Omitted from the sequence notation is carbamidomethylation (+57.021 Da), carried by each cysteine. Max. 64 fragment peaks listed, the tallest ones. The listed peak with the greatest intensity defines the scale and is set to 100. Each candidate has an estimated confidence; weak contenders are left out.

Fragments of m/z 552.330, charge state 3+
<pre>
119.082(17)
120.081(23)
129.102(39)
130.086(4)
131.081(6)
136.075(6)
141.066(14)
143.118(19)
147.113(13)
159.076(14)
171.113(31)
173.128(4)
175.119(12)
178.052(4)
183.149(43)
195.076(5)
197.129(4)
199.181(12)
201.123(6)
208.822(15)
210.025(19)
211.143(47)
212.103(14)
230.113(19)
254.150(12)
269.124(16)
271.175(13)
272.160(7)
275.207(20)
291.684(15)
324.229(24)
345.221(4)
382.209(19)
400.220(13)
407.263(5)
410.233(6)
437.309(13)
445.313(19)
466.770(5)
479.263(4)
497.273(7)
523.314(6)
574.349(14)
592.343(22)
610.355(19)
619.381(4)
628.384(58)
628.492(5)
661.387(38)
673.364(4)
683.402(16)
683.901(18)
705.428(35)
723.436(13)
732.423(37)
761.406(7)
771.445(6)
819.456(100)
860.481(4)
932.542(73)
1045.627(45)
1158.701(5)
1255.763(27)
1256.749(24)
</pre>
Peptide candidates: {"LGTQPIILSASEGLKK": "99%"}
PTMs: none; Molecular formula: C74H131N19O23; Theoretical neutral mass: 1653.9665 Da; Intensity explained: 81%; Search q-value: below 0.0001; Organism: Amycolatopsis mediterranei; Precursor neutral mass: 1653.968 Da
Ions assigned: 819.456 (y8) | 932.542 (y9) | 628.384 (y12++) | 211.143 (int(PI)) | 1045.627 (y10) | 183.149 (int(PI-CO)) | 129.102 (y1-H2O) | 661.387 (y6) | 732.423 (y7) | 705.428 (b7-H2O) | 171.113 (b2) | 1255.763 (y12) | 324.229 (int(PII)) | 592.343 (b6-H2O) | 275.207 (y2) | 230.113 (int(TQ)) | 445.313 (y4) | 610.355 (b6) | 143.118 (a2) | 382.209 (b4-H2O) | 683.901 (y13-NH3++) | 683.402 (y13-H2O++) | 141.066 (int(GT-H2O)) | 574.349 (y5) | 212.103 (int(TQ-H2O)) | 159.076 (int(GT)) | 400.220 (b4) | 723.436 (b7) | 147.113 (y1) | 437.309 (int(PIIL)) | 254.150 (b3-H2O) | 497.273 (b5) | 272.160 (b3) | 410.233 (y8++) | 771.445 (y15++) | 201.123 (int(LS)) | 131.081 (int(GT-CO)) | 523.314 (y10++) | 1158.701 (y11) | 466.770 (y9++) | 130.086 (y1-NH3) | 173.128 (int(LS-CO)) | 479.263 (b5-H2O) | 619.381 (y12-H2O++)

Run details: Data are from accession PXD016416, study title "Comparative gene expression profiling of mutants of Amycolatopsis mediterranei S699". The sample analysed here came from Amycolatopsis mediterranei S699. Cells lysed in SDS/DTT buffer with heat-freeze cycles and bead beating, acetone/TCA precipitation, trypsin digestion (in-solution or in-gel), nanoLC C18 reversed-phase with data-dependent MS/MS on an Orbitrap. Sample conditions: material: cells. Peptides were generated by digestion with trypsin. Spectra from Q Exactive.